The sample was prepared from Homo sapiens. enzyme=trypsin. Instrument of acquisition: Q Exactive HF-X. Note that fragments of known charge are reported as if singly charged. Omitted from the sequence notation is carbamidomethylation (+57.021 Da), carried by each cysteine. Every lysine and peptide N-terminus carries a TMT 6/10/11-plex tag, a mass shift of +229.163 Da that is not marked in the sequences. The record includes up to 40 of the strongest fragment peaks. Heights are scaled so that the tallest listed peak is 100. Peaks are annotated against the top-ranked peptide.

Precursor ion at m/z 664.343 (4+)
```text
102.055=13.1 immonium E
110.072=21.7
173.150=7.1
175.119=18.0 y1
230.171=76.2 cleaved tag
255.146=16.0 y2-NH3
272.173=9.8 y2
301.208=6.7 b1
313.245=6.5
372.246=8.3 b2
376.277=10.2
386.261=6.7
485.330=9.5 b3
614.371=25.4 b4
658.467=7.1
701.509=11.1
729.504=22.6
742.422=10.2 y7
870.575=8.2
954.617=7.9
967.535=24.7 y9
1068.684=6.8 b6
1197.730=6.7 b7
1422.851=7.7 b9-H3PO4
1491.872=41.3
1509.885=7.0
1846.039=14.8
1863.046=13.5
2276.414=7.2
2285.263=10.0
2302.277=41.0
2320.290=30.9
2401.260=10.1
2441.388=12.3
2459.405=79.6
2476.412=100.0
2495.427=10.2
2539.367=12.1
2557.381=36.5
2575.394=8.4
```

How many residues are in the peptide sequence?
19 residues.

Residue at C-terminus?
The residue is arginine (R).

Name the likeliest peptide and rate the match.
AALEPKES(+79.97)RS(+79.97)PQQSAALPR
Probability: 90%

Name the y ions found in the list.
y1, y2, y7 and y9.

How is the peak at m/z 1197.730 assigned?
m/z: 1197.730 | Ion: b7 | Description: the first 7 residues (AALEPKE), charge 1+

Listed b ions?
b1, b2, b3, b4, b6 and b7.